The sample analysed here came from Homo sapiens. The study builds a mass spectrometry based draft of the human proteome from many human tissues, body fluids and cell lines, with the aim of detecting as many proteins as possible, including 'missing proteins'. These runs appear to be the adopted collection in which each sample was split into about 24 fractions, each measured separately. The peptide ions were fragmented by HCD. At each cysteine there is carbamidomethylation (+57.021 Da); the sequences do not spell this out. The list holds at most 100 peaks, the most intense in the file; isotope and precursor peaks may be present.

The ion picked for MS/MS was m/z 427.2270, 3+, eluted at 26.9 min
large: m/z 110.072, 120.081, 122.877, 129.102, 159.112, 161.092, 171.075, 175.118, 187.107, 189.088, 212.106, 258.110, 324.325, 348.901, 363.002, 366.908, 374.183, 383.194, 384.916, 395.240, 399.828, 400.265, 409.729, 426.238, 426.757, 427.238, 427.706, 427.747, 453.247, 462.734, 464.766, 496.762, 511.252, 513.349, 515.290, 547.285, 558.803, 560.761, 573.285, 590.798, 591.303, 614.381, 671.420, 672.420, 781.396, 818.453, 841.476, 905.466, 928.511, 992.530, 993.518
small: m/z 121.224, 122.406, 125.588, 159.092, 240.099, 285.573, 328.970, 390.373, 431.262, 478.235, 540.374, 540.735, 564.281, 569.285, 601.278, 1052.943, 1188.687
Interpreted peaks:
159.112	a2+
175.118	y1+
187.107	b2+
400.265	y3+
409.729	y7++
453.247	y8++
464.766	y9-CH4SO++
496.762	y9++
513.349	y4+
515.290	y10-CH4SO++
547.285	y10++
558.803	y11-CH4SO++
590.798	y11++
591.303	y11++ 13C
671.420	y6+
672.420	y6+ 13C
818.453	y7+
Ranking:
#1 VSTSSM[+15.9949]GTLPKR (confidence 99%)
Error: -0.8 ppm; Matched intensity: 38%; Bonds covered: 9 of 11; Source protein: Hydroxymethylglutaryl-CoA lyase, mitochondrial (HMGCL, P35914); Species: Homo sapiens; Measured neutral mass: 1278.659 Da